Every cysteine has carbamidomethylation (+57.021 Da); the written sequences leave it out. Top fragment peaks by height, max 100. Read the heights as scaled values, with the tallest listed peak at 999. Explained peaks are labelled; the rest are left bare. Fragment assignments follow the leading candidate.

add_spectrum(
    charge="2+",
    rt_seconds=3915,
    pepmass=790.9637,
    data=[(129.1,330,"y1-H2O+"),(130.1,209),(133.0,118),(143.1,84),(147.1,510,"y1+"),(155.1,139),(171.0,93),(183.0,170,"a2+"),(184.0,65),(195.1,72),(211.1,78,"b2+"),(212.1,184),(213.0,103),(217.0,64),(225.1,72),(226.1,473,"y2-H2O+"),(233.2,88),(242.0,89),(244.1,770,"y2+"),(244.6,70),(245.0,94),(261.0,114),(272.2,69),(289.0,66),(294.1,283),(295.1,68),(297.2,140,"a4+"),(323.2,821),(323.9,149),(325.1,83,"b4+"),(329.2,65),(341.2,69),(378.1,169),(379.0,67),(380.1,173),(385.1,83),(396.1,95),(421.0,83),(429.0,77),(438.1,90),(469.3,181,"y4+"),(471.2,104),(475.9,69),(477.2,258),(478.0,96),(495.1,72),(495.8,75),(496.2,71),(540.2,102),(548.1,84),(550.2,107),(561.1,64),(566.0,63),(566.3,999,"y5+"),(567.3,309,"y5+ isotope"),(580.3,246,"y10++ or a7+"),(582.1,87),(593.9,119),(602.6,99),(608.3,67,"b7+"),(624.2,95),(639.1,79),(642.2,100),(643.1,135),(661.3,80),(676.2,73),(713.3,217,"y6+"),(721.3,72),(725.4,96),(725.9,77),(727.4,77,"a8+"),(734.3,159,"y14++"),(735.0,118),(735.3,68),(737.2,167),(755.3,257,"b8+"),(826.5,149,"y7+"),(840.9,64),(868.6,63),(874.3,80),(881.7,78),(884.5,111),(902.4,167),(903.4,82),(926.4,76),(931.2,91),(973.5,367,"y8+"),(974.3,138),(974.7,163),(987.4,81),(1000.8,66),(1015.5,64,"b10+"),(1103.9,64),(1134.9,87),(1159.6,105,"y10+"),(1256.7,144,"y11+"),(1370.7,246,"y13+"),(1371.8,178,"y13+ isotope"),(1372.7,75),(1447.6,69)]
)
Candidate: LPGGPSVFIFPPKPK
Probability: 98%
Mods: none; Explained intensity: 43%; Cleavages seen: 11 of 14; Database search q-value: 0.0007; Measured neutral mass: 1579.913 Da; Cleavage: one end was not made by the enzyme

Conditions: For digestion, trypsin was used. Fragmentation | HCD. Fragments were measured at unit resolution, so match them within 0.5 m/z.